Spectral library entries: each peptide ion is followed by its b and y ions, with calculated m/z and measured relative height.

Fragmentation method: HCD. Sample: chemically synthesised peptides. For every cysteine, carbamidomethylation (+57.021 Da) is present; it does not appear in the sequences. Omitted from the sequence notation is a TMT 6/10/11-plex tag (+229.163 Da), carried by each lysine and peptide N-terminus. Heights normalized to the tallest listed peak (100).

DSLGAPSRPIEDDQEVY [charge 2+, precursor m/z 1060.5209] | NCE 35
```text
791.899 = 100 "b13 2+"
920.450 = 75 "b15 2+"
734.386 = 58 "b12 2+"
345.197 = 41 "b1"
673.372 = 39 "b5"
602.335 = 24 "b4"
432.229 = 22 "b2"
855.928 = 22 "b14 2+"
969.984 = 17 "b16 2+"
545.313 = 15 "b3"
676.872 = 14 "b11 2+"
507.283 = 9 "b8 2+"
1447.670 = 9 "y12"
182.081 = 6 "y1"
1575.729 = 6 "y14"
1775.845 = 6 "y16"
857.457 = 4 "b7"
1013.558 = 4 "b8"
1582.791 = 4 "b13"
1467.764 = 3 "b12"
281.150 = 2 "y2"
612.351 = 2 "b10 2+"
1688.813 = 2 "y15"
770.425 = 1 "b6"
1107.484 = 1 "y9"
```

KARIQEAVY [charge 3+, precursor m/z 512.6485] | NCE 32
```text
628.398 = 100 "b7 2+"
592.879 = 56 "b6 2+"
677.932 = 38 "b8 2+"
182.081 = 25 "y1"
281.150 = 5 "y2"
528.358 = 3 "b5 2+"
407.787 = 2 "b3 2+"
464.329 = 1 "b4 2+"
1255.789 = 1 "b7"
```

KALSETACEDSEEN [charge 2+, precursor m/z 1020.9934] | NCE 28
```text
954.967 = 100 "b13 2+"
782.408 = 78 "b10 2+"
890.445 = 64 "b12 2+"
825.924 = 25 "b11 2+"
724.895 = 20 "b9 2+"
1159.709 = 10 "b7"
660.373 = 8 "b8 2+"
987.624 = 8 "b5"
587.428 = 7 "b1"
771.549 = 7 "b3"
580.358 = 6 "b7 2+"
1088.672 = 6 "b6"
262.103 = 4 "y2"
882.278 = 4 "y7"
658.465 = 3 "b2"
858.581 = 3 "b4"
1319.739 = 3 "b8"
1448.782 = 3 "b9"
133.061 = 2 "y1"
478.178 = 2 "y4"
593.205 = 2 "y5"
722.247 = 2 "y6"
1054.363 = 2 "y9"
1563.809 = 2 "b10"
953.315 = 1 "y8"
1270.438 = 1 "y11"
1650.841 = 1 "b11"
1779.884 = 1 "b12"
```

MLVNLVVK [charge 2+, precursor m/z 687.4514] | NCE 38
```text
361.211 = 100 "b1"
376.276 = 91 "y1"
474.295 = 79 "b2"
475.344 = 63 "y2"
573.363 = 44 "b3"
574.413 = 35 "y3"
801.540 = 34 "y5"
800.490 = 33 "b5"
899.559 = 27 "b6"
900.608 = 24 "y6"
1013.692 = 13 "y7"
998.627 = 12 "b7"
```

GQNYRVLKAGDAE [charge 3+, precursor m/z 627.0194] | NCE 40
```text
529.293 = 100 "b3"
424.732 = 61 "b5 2+"
415.250 = 48 "b2"
148.060 = 26 "y1"
287.192 = 26 "b1"
692.357 = 26 "b4"
819.441 = 26 "y6"
932.525 = 26 "y7"
219.098 = 22 "y2"
796.933 = 22 "y12 2+"
1031.593 = 17 "y8"
530.809 = 9 "b7 2+"
675.883 = 9 "y10 2+"
830.980 = 9 "b11 2+"
1060.610 = 9 "b7"
462.183 = 4 "y5"
474.267 = 4 "b6 2+"
732.904 = 4 "y11 2+"
```

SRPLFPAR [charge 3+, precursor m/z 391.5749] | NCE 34
```text
343.209 = 100 "y3"
175.119 = 84 "y1"
415.758 = 76 "b5 2+"
237.155 = 62 "b2 2+"
490.277 = 47 "y4"
499.803 = 41 "b7 2+"
464.284 = 33 "b6 2+"
700.414 = 29 "y6"
342.224 = 23 "b4 2+"
172.108 = 14 "y3 2+"
603.361 = 10 "y5"
350.711 = 8 "y6 2+"
246.156 = 7 "y2"
317.202 = 7 "b1"
245.642 = 5 "y4 2+"
428.761 = 3 "y7 2+"
285.682 = 2 "b3 2+"
830.509 = 2 "b5"
```

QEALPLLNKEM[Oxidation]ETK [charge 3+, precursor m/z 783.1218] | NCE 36
```text
671.393 = 100 "b4"
733.461 = 77 "b9 2+"
558.308 = 69 "b3"
487.271 = 46 "b2"
358.229 = 38 "b1"
376.276 = 31 "y1"
477.323 = 27 "y2"
797.982 = 23 "b10 2+"
838.987 = 23 "y10 2+"
881.529 = 19 "b6"
606.366 = 12 "y3"
994.613 = 12 "b7"
677.376 = 8 "y7 2+"
768.445 = 8 "b5"
895.529 = 8 "y11 2+"
1108.656 = 8 "b8"
620.355 = 4 "y6 2+"
753.401 = 4 "y4"
931.047 = 4 "y12 2+"
986.545 = 4 "b13 2+"
```

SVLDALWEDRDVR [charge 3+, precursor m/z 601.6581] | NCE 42
```text
274.187 = 100 "y2"
644.382 = 50 "b4"
175.119 = 32 "y1"
715.419 = 26 "b5"
765.393 = 17 "b11 2+"
416.271 = 15 "b2"
828.503 = 11 "b6"
273.161 = 10 "y4 2+"
317.202 = 10 "b1"
529.355 = 8 "b3"
580.296 = 7 "y9 2+"
389.214 = 5 "y3"
330.675 = 4 "y5 2+"
707.880 = 4 "b10 2+"
545.315 = 2 "y4"
1258.652 = 2 "b9"
488.236 = 1 "y7 2+"
789.385 = 1 "y6"
1014.582 = 1 "b7"
```